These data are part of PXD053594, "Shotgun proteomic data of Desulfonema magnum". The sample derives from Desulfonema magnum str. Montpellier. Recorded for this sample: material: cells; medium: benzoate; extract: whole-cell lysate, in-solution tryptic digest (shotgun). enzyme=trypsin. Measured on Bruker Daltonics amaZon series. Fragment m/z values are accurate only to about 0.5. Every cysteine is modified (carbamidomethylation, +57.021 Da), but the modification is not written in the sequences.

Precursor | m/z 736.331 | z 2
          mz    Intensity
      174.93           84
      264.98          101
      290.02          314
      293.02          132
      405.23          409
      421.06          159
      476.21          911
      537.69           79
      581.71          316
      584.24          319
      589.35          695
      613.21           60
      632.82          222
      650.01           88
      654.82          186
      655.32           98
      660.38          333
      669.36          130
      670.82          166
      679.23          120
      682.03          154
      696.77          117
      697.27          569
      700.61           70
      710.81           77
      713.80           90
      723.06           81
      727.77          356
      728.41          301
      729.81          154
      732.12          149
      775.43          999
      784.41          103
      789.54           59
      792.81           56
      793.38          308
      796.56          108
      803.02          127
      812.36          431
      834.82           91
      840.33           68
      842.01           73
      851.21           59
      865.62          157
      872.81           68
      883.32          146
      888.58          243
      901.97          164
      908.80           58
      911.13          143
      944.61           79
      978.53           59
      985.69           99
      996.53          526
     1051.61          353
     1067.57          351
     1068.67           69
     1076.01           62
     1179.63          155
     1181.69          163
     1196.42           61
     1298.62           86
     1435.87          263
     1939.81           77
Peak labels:
- y7, 775.43
- y4, 476.21
- y5, 589.35
- b5, 697.27
- b8, 996.53
- b6, 812.36
- y3, 405.23
- precursor-H2O^2, 727.77
- y9, 1051.61
- b9, 1067.57
- y6, 660.38
- b4, 584.24
- y2, 290.02
- y8, 888.58
- y11^2, 654.82
- b3, 421.06
- y10, 1179.63
- b7, 883.32
- b2, 293.02
- a5, 669.36
- b5-H2O, 679.23
- a6, 784.41
- b9 isotope, 1068.67
- b8-H2O, 978.53
First choice: YEQYLDALADDR
Reliability: 99%
Chemical formula: C64H94N16O24
Calculated mass: 1470.6627 Da
Bonds covered: 10 of 11
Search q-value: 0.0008